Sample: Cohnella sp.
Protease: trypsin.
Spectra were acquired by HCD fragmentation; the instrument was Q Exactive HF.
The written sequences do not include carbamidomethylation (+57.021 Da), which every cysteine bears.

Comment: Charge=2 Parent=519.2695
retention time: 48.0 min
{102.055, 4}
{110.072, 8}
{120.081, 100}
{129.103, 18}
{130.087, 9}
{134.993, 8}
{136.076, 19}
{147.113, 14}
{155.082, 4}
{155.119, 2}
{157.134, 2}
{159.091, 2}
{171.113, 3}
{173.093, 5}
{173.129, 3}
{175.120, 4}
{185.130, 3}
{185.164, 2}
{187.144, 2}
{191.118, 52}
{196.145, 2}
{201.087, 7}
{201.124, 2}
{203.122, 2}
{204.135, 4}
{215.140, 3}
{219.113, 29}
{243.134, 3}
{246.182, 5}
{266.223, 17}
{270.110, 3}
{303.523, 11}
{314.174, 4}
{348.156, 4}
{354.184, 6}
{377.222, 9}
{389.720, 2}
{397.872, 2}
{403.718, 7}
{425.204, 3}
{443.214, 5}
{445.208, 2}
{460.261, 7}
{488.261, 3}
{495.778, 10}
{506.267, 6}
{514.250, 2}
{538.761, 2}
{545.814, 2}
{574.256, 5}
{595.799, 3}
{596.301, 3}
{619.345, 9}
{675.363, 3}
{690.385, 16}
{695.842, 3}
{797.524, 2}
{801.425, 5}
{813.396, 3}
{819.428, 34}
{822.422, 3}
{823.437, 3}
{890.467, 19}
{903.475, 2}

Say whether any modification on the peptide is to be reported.
No reportable modification.

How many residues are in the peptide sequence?
9 residues.

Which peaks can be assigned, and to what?
147.113 y1
246.182 y2
377.222 y3
506.267 y4
619.345 y5
690.385 y6
819.428 y7
890.467 y8
219.113 b2
348.156 b3
129.103 y1-H2O
130.087 y1-NH3
801.425 y7-H2O
191.118 a2
157.134 int. AL-CO
173.093 int. AE-CO
185.130 int. AL
201.087 int. AE
215.140 int. LE-CO
243.134 int. LE
314.174 int. EAL
443.214 int. EALE
102.055 Imm-E
120.081 Imm-F

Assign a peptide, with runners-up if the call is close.
FAEALEMVK (secure, 99%)

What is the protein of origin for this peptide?
Stage IV sporulation protein A (spoIVA, A0ABT6TF68, Cohnella hashimotonis), residues 353 to 361.

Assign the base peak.
Peak at m/z 120.081, assigned Imm-F: the immonium ion of phenylalanine.

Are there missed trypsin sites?
There are none.

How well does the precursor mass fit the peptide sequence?
The mass error is -1.8 ppm, as the calculated m/z is 519.2704.